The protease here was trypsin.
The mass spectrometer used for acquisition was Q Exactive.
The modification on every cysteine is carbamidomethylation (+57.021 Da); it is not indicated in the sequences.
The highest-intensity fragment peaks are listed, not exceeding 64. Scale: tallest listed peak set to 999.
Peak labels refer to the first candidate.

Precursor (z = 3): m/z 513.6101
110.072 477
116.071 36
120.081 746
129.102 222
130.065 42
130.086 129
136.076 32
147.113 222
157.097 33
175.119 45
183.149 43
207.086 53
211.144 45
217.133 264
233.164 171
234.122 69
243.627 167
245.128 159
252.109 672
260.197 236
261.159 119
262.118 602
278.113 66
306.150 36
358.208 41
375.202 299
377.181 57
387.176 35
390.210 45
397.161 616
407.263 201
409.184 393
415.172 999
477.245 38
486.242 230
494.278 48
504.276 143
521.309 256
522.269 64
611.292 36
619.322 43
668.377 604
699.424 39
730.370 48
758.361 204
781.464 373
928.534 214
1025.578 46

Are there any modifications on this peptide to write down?
Negative.

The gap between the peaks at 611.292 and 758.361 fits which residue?
The gap is 147.069, which matches phenylalanine (F), residue mass 147.068.

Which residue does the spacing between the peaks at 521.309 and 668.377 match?
The gap amounts to 147.068; the matching residue is phenylalanine (F) at residue mass 147.068.

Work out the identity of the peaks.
[(147.113, "y1 +K"), (260.197, "y2 +L"), (407.263, "y3 +F"), (521.309, "y4 +N"), (261.159, "y4^2+"), (668.377, "y5 +F"), (781.464, "y6 +L"), (928.534, "y7 +F"), (1025.578, "y8 +P"), (252.109, "b2 +HN"), (415.172, "b3 +Y"), (611.292, "b5 +VP"), (306.150, "b5^2+"), (758.361, "b6 +F"), (129.102, "y1-H2O"), (130.086, "y1-NH3"), (504.276, "y4-NH3"), (397.161, "b3-H2O"), (387.176, "a3"), (730.370, "a6"), (217.133, "PF-CO internal"), (234.122, "FN-CO internal"), (245.128, "PF internal"), (262.118, "FN internal"), (278.113, "NY internal"), (375.202, "LFN internal"), (377.181, "NYV internal"), (409.184, "FNF internal"), (522.269, "FLFN internal"), (619.322, "PFLFN internal"), (110.072, "immonium H"), (120.081, "immonium F"), (136.076, "immonium Y")]

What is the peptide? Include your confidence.
HNYVPFLFNFLK, 0.99

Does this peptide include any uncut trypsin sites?
No missed sites.

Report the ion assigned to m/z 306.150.
m/z 306.150 is assigned as b5^2+, that is, the first 5 residues (HNYVP), charge 2+.

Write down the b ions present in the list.
b2, b3, b5 and b6.